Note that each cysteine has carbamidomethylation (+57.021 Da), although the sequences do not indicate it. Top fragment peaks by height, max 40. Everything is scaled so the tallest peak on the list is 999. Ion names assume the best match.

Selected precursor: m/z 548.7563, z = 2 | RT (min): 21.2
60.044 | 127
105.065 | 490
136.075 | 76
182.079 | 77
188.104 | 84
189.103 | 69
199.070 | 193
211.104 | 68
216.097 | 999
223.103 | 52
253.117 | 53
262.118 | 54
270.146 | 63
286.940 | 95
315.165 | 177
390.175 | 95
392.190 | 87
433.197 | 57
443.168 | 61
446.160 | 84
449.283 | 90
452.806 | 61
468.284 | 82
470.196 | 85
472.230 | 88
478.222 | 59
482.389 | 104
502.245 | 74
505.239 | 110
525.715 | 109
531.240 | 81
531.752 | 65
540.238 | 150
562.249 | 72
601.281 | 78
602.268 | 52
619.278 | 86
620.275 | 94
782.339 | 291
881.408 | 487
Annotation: 182.079 y1, 253.117 y2, 390.175 y3, 619.278 y5, 782.339 y6, 881.408 y7, 505.239 y8^2, 216.097 b2, 315.165 b3, 478.222 b4, 601.281 y5-H2O, 199.070 b2-NH3, 562.249 b5-NH3, 60.044 a1, 188.104 a2, 540.238 prec-NH3^2, 136.075 imm Y
What it could be:
  SQVYTQHAY [99%]
Theoretical neutral mass: 1095.4985 Da | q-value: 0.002 | Precursor neutral mass: 1095.498 Da | Cleavage: one end was not made by the enzyme | Order not shown by the fragments: T5-Q6

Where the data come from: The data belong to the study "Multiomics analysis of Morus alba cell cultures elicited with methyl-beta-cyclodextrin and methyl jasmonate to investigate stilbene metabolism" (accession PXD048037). Sample source (organism): Morus alba. Recorded for this sample: material: suspension culture cells; extract: total protein, phenol extraction, tryptic digest; time: 72 h. The protein sample was treated with trypsin for digestion. Spectra were recorded on 6550 iFunnel Q-TOF LC/MS using CID fragmentation.